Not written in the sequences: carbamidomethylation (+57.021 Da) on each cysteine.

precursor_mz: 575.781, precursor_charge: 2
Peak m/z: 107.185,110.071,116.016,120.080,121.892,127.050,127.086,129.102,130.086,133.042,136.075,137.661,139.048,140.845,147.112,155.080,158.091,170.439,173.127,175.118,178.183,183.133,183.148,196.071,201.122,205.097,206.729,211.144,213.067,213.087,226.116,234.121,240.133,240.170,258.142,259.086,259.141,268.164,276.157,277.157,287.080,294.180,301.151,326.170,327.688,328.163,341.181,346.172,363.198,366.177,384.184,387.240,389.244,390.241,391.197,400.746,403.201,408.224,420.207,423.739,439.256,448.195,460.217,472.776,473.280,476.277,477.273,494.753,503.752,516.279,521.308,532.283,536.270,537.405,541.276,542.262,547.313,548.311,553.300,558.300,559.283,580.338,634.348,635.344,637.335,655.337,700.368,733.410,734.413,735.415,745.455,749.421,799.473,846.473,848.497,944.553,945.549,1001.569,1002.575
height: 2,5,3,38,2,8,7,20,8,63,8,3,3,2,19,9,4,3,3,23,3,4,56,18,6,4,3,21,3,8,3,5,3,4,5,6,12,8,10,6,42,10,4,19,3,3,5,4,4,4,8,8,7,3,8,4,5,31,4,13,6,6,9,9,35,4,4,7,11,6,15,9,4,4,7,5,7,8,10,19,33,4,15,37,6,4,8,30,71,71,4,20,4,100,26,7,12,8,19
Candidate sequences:
#1 GSCPDLINFK - confident
Modifications: only the fixed ones | Calculated monoisotopic mass: 1149.5488 Da | Cleavages seen: 7 of 9 | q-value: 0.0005 | From protein: Uncharacterized protein YOL098C (YOL098C, Q12496) | Residues: 636-645
Annotated peaks:
846.47	y7
133.04	Imm-C(cam)
287.08	b3-H2O
120.08	Imm-F
408.22	y3
129.10	y1-H2O
749.42	y6
147.11	y1
326.17	PDL internal
521.31	y4
423.74	y7²⁺
503.75	y8²⁺
294.18	y2
553.30	PDLIN internal
130.09	y1-NH3
700.37	PDLINF internal
391.20	y3-NH3
127.05	b2-H2O
494.75	y8-H2O²⁺
439.26	PDLI internal
277.16	y2-NH3

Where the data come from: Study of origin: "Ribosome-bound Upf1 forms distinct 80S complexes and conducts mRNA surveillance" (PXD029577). The biological source of the sample is Saccharomyces cerevisiae. Experimental condition: method: Orbitrap Fusion Lumos, C-terminal FLAG tag dataset. The sample was digested using trypsin.